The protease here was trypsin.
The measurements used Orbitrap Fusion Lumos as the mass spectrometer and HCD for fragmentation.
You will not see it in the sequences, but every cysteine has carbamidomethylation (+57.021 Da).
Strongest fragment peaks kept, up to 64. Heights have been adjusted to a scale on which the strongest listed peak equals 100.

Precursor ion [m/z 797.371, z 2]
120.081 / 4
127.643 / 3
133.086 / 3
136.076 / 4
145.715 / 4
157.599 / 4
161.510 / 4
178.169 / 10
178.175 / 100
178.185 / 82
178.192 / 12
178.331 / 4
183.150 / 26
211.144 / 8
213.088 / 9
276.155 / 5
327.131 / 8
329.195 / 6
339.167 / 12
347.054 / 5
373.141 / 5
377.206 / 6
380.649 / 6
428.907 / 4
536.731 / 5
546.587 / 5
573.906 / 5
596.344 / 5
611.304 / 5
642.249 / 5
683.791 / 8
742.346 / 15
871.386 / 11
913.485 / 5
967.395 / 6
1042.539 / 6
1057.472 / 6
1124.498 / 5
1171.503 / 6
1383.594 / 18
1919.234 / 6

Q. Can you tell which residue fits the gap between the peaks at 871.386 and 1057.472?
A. A gap of 186.086 fits tryptophan (W), residue mass 186.079.

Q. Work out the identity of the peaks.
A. 136.076 = imm(Y); 183.150 = a_2; 211.144 = b_2; 276.155 = y_2; 327.131 = int. PDN; 377.206 = y_3; 611.304 = y_5; 642.249 = int. PDNWE; 683.791 = y_11-NH3++; 742.346 = y_6; 871.386 = y_7; 1057.472 = y_8; 1171.503 = y_9; 1383.594 = y_11

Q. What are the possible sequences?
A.
#1 PLPDNWEMAYTEK (0.99)

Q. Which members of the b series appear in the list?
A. b2.

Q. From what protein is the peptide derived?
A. Membrane-associated guanylate kinase, WW and PDZ domain-containing protein 2 (MAGI2, Q86UL8, Homo sapiens), residues 303 to 315 (other genes whose proteins hold it: 4).